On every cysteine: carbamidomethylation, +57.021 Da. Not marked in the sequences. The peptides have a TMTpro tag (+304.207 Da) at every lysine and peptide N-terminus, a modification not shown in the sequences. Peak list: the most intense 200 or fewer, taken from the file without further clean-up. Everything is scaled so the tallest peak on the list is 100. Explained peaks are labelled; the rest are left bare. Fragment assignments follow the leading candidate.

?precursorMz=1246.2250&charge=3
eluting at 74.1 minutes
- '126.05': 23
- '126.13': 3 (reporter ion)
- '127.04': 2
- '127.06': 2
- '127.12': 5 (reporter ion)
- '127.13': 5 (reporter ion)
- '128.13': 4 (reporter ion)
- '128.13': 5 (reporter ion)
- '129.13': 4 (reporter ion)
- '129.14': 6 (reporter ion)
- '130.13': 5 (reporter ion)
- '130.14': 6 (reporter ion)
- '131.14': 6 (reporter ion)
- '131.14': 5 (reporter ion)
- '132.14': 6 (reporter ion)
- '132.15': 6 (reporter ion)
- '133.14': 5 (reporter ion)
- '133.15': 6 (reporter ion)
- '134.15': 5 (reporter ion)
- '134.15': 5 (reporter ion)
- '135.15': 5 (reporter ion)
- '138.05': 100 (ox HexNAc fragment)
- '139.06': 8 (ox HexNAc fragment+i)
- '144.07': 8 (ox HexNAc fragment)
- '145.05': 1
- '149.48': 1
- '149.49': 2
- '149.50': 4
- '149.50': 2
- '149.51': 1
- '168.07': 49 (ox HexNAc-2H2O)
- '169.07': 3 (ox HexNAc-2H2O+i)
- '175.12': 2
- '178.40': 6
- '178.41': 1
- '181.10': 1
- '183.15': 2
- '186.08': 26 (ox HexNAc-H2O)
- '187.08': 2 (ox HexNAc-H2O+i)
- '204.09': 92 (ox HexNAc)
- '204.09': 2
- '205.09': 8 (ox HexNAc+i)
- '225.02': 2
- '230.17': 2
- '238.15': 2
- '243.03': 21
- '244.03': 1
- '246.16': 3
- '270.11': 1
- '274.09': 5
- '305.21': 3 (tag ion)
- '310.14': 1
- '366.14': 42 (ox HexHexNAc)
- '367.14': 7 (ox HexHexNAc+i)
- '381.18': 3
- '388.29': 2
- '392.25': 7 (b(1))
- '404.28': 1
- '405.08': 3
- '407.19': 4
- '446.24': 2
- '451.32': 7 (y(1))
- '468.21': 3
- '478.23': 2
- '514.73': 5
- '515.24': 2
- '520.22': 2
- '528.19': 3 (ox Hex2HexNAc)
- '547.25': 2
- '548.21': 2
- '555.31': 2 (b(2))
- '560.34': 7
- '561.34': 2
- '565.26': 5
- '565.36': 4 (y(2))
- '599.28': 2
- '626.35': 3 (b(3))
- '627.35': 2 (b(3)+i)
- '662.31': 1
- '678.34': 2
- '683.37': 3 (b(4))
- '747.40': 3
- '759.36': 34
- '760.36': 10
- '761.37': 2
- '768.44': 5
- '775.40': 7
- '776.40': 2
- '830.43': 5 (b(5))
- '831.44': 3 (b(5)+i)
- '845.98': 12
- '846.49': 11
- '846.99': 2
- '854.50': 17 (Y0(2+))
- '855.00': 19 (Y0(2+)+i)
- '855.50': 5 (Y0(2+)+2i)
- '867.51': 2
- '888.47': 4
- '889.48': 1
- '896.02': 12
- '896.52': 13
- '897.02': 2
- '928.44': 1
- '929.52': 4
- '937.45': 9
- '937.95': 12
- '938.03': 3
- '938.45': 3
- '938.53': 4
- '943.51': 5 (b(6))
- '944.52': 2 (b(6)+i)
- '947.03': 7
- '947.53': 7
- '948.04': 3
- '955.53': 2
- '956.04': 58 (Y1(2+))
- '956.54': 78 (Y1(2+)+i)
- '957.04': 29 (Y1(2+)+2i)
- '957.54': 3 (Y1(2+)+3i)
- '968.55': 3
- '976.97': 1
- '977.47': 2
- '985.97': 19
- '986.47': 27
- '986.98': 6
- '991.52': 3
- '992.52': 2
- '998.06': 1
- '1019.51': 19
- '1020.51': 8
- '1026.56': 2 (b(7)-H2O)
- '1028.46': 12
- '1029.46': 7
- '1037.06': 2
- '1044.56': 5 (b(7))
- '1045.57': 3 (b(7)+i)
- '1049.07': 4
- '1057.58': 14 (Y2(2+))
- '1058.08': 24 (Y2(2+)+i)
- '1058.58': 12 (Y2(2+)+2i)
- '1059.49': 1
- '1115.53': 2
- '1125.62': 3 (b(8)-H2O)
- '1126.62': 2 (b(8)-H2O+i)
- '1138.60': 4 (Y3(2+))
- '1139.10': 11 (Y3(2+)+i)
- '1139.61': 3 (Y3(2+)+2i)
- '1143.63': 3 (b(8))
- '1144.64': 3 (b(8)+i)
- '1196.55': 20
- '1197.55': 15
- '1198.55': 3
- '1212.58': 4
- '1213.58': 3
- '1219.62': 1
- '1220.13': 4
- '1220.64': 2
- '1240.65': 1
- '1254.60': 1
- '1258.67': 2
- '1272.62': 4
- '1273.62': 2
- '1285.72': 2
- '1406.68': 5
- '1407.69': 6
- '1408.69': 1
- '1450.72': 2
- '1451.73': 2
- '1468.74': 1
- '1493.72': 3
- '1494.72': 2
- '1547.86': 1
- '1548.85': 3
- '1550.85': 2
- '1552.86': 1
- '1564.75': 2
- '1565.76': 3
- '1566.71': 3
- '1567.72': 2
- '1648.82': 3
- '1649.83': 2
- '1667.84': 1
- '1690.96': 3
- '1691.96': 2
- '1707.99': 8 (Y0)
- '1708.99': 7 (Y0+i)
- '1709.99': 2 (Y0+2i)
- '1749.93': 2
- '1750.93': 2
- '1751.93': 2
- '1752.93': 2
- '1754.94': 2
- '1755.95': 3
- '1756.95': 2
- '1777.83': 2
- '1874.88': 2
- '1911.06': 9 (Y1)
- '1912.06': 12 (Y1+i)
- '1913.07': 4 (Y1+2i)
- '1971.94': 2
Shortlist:
#1 SYAGFLTVN[+2026.6870]K selected as M+2 - 90%
Modifications: an N-glycan of composition HexNAc2Hex10 on N9 | Theoretical neutral mass: 3733.6722 Da | Explained intensity: 59% | Protein: Probable serine carboxypeptidase CPVL (CPVL, Q9H3G5) | Residues: 73-82 | Species: Homo sapiens | Stretches of unproven order: none

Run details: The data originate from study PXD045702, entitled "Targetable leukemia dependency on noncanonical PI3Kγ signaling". The biological material was derived from Homo sapiens. Recorded for this sample: extract: phosphopeptide enrichment (Fe-NTA). Enzymatic digestion was performed using trypsin. Which instrument and fragmentation? Orbitrap Fusion Lumos and HCD.